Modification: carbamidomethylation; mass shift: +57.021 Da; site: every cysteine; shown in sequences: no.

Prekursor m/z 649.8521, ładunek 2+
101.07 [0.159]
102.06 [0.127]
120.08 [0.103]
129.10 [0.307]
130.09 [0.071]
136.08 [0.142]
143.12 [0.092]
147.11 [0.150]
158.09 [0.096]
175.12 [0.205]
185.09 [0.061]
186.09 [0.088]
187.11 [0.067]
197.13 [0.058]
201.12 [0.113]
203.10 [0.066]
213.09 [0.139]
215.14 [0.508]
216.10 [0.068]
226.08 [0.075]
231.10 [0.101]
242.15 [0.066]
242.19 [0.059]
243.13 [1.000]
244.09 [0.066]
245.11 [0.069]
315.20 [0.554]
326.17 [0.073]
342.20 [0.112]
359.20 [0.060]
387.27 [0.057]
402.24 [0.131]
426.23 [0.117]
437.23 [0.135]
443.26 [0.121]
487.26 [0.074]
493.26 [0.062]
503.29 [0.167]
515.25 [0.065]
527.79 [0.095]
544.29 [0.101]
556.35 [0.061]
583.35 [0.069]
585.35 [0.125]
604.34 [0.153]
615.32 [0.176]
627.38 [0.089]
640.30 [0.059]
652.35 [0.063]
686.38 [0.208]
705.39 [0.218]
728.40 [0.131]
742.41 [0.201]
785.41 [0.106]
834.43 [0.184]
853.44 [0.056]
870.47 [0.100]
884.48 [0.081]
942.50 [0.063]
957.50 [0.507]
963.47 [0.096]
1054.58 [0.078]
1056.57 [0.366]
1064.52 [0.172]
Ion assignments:
| m/z | ion |
|---|---|
| 101.07 | immonium Q |
| 102.06 | immonium E |
| 129.10 | y1-H2O+ |
| 130.09 | y1-NH3+ |
| 147.11 | y1+ |
| 187.11 | int. VS |
| 201.12 | y2-NH3+ |
| 215.14 | a2+ |
| 216.10 | int. SQ |
| 242.15 | int. IQ |
| 243.13 | b2+ |
| 315.20 | y3+ |
| 342.20 | b3+ |
| 426.23 | y4-NH3+ |
| 443.26 | y4+ |
| 556.35 | y5+ |
| 627.38 | y6+ |
| 742.41 | y7+ |
| 853.44 | y8-NH3+ |
| 870.47 | y8+ |
| 957.50 | y9+ |
| 1056.57 | y10+ |
| 1064.52 | b10-NH3+ |
Best hit: LEVSQDAIQPAK
Estimated confidence: near certain
Modifications: none
Formula: C56H95N15O20
Error: +1.4 ppm
Bonds covered: 9 of 11
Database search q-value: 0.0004
Observed mass: 1297.690 Da
Order not shown by the fragments: L1-E2, P10-A11
Probable co-eluting peptide: ENPDLLAGQPSR, charge 2, m/z 648.83; its peaks: y1+ 175.12, b2+ 244.09, y3+ 359.20, y5+ 544.29, y6+ 615.32, y7+ 728.40

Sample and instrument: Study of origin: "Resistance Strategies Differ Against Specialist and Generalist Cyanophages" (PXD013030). Conditions of this sample: organism: Synechococcus; treatment: cyanophage infection. Cleaved with trypsin. Instrument used: Q Exactive. Fragmentation used: HCD.